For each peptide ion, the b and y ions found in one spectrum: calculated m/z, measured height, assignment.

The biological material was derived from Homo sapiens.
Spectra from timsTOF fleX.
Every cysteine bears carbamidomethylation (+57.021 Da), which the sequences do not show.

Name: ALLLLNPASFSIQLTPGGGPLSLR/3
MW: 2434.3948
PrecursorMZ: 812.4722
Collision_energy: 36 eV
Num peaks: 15
411.297 42 b4
427.248 64 y9^2
524.381 40 b5
638.424 76 b6
699.415 7 y7
756.436 29 y8
853.489 100 y9
899.497 32 y18^2
954.537 30 y10
956.518 13 y19^2
1013.060 26 y20^2
1067.621 17 y11
1127.646 25 b11
1195.679 42 y12
1582.920 22 b15

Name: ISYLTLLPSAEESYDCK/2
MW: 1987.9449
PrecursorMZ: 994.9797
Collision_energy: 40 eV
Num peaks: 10
477.271 79 b4
578.318 96 b5
672.266 63 y5
691.403 66 b6
801.308 13 y6
804.487 100 b7
930.351 93 y7
1185.473 50 y10
1188.651 83 b11
1512.689 29 y13

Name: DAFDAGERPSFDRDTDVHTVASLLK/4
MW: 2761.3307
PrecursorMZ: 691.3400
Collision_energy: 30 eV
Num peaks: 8
434.766 55 y8^2
484.300 100 y9^2
531.350 46 y5
630.419 60 y6
731.466 36 y7
898.380 82 b16^2
947.914 48 b17^2
967.594 50 y9

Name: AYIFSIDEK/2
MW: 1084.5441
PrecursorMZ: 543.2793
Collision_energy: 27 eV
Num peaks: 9
235.108 42 b2
391.182 100 y3
495.260 24 b4
504.266 42 y4
582.292 38 b5
591.298 45 y5
738.367 99 y6
851.451 64 y7
1014.514 22 y8

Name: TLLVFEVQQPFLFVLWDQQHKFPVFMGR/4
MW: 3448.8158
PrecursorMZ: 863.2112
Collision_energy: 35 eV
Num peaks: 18
328.223 69 b3
427.292 45 b4
574.360 60 b5
703.403 33 b6
706.370 45 y6
745.372 52 y12^2
802.471 80 b7
838.412 61 y13^2
894.954 28 y14^2
930.529 24 b8
944.488 45 y15^2
1018.022 100 y16^2
1058.588 9 b9
1074.564 57 y17^2
1196.625 46 y19^2
1260.654 76 y20^2
1324.683 30 y21^2
1374.218 69 y22^2

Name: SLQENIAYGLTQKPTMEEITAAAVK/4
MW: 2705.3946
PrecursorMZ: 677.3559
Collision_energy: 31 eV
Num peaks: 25
317.218 49 y3
329.182 22 b3
388.255 62 y4
459.293 68 y5
560.340 87 y6
572.267 60 b5
582.302 69 y11^2
630.829 100 y12^2
673.424 55 y7
685.352 92 b6
694.876 87 y13^2
756.389 39 b7
758.906 52 y14^2
802.467 50 y8
809.429 89 y15^2
865.971 63 y16^2
894.482 69 y17^2
919.452 39 b8
931.509 10 y9
976.014 50 y18^2
976.473 9 b9
1011.532 92 y19^2
1163.598 49 y11
1260.650 25 y12
1388.745 25 y13

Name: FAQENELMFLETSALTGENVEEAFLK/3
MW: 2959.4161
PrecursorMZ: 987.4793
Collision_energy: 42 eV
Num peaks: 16
407.265 69 y3
478.302 41 y4
539.774 100 y9^2
607.345 23 y5
675.351 75 y12^2
719.299 25 b6
736.388 50 y6
804.909 56 y15^2
869.431 44 y16^2
963.424 47 b8
1078.542 35 y9
1110.492 43 b9
1135.563 50 y10
1223.577 47 b10
1236.611 31 y11
1349.695 20 y12

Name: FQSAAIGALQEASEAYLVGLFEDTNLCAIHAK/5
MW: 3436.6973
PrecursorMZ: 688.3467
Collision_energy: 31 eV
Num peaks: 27
355.209 74 y3
363.166 40 b3
406.726 78 y7^2
463.747 63 y8^2
505.241 64 b5
539.330 52 y5
571.785 43 y10^2
618.325 52 b6
636.306 83 y11^2
675.346 49 b7
699.361 50 y6
709.840 81 y12^2
746.383 100 b8
766.382 58 y13^2
794.893 66 y14^2
812.445 45 y7
844.427 91 y15^2
859.467 95 b9
900.969 78 y16^2
926.488 49 y8
982.501 74 y17^2
987.526 41 b10
1018.020 53 y18^2
1027.535 53 y9
1116.568 37 b11
1142.562 41 y10
1271.605 52 y11

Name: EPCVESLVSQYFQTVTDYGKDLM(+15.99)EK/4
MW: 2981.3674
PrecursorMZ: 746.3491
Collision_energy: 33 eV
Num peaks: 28
212.099 21 y3^2
486.202 18 b4
500.244 12 y8^2
536.275 6 y4
557.758 8 y9^2
608.282 16 y10^2
615.244 15 b5
651.302 17 y5
657.816 2 y11^2
702.276 2 b6
708.340 22 y12^2
772.369 15 y13^2
815.360 27 b7
836.418 18 y7
845.903 100 y14^2
914.429 36 b8
927.435 83 y15^2
991.464 9 y16^2
999.482 12 y8
1001.461 10 b9
1034.980 46 y17^2
1084.514 10 y18^2
1114.509 7 y9
1129.519 7 b10
1215.556 9 y10
1249.094 9 y21^2
1292.583 8 b11
1415.672 6 y12

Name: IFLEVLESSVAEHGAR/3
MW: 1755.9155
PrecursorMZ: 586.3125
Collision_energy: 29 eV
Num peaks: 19
261.160 34 b2
303.178 36 y3
440.236 48 y4
503.286 39 b4
569.279 35 y5
578.291 94 y11^2
602.355 74 b5
627.826 99 y12^2
640.316 62 y6
692.347 100 y13^2
739.385 33 y7
748.889 86 y14^2
822.423 83 y15^2
826.417 71 y8
913.449 51 y9
931.513 7 b8
1042.491 18 y10
1155.575 23 y11
1254.644 30 y12

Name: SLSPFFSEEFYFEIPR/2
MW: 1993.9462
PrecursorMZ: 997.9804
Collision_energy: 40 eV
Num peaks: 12
385.256 84 y3
532.277 52 b5
661.367 88 y5
679.345 77 b6
766.377 86 b7
824.430 58 y6
895.420 35 b8
971.499 100 y7
1024.462 41 b9
1229.584 45 y9
1334.594 24 b11
1463.684 53 y11